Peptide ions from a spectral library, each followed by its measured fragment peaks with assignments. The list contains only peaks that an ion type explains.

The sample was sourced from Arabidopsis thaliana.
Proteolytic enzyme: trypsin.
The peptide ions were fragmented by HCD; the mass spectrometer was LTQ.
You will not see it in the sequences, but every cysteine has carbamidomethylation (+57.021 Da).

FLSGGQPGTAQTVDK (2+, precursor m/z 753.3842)
101.071 11 Q immonium
120.081 48 F immonium
129.102 17 y1-H2O
145.060 7 SG internal
147.112 8 y1
173.128 11 LS-CO internal
186.087 11 GQ internal
201.123 10 LS internal
202.082 10 SGG internal
233.164 67 a2
243.108 13 GGQ internal
261.159 32 b2
262.137 10 y2
330.140 19 SGGQ internal
348.191 9 b3
361.208 5 y3
455.222 5 PGTAQ internal
458.741 7 y9²⁺
462.252 10 y4
513.765 4 y10-H2O²⁺
556.271 4 PGTAQT internal
572.285 7 b6-H2O
573.282 7 y5-NH3
661.351 8 y6
744.371 4 b8
762.403 4 y7
819.421 7 y8
916.471 100 y9
1101.546 5 y11
1158.578 9 y12
1245.609 23 y13
Posterior probability: 0.99

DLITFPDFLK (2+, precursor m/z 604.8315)
120.081 29 F immonium
129.102 8 y1-H2O
147.113 10 y1
201.123 100 a2
229.118 71 b2
260.195 7 y2
342.200 7 b3
360.155 23 FPD internal
407.264 15 y3
473.239 9 PDFL internal
619.344 55 y5
766.410 24 y6
867.460 43 y7
980.547 14 y8
Posterior probability: 0.99